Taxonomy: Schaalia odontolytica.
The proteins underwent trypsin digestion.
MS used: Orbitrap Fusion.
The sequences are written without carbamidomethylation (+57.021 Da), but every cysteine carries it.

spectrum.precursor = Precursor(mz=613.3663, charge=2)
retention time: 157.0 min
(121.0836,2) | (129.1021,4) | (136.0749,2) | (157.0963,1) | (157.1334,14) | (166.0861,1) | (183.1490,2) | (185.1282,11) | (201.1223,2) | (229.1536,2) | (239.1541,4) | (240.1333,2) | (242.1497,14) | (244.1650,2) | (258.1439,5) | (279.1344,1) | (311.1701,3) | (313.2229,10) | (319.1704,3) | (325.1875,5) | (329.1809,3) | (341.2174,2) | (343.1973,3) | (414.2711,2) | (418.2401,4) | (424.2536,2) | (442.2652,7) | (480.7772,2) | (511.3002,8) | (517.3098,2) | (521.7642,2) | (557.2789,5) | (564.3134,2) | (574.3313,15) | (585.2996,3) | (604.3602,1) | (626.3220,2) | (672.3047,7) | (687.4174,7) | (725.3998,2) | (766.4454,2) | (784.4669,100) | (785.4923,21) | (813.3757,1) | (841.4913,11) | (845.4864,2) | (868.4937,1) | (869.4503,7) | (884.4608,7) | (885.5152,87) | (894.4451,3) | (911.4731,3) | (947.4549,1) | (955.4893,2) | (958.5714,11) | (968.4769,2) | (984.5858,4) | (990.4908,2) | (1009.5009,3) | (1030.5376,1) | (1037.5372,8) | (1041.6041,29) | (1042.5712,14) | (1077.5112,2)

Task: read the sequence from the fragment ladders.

A precursor at m/z 613.3663 with charge 2+ means a neutral mass of 1224.718 Da.

Starting from water plus a proton (19.018), the y series reads from the C-terminus:
y(n) 319.1704: +300.1526 = unidentified residues
y(n) 418.2401: +99.0697 = V
y(n) 517.3098: +99.0697 = V
y(n) 574.3313: +57.0215 = G
y(n) 687.4174: +113.0861 = L/I
y(n) 784.4669: +97.0495 = P
y(n) 885.5152: +101.0483 = T
y(n) 984.5858: +99.0706 = V
y(n) 1041.6041: +57.0183 = G
Remainder from the last y ion to MH+: 184.12 = possibly A + L/I

b series from the N-terminal end, starting value H+ (1.007):
b2 185.1282: +184.1209 = possibly A + L/I
b3 242.1497: +57.0215 = G
b4 341.2174: +99.0677 = V
b5 442.2652: +101.0478 = T

That gives (184.1209 Da)GVTPLGVV(300.1526 Da); these steps do not settle the rest. Leu and Ile weigh the same, so both are written L.

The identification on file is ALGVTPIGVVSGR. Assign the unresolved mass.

- AL: calculated 184.121, observed 184.1209
- SGR: calculated 300.155, observed 300.1526
Peptide mass: 1224.719 Da (calculated).

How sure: 0.99
Interpreted peaks:
GV-CO internal 129.1021
GV internal 157.0963
a2 157.1334
b2 185.1282
VT internal 201.1223
GVT-H2O internal 240.1333
b3 242.1497
GVT internal 258.1439
a4 313.2229
y3 319.1704
b4 341.2174
GVVS internal 343.1973
a5 414.2711
y4 418.2401
b5-H2O 424.2536
b5 442.2652
y5 517.3098
y6 574.3313
precursor-H2O 2+ 604.3602
y7 687.4174
y8 784.4669
y9-NH3 868.4937
y9 885.5152
y10 984.5858
y11 1041.6041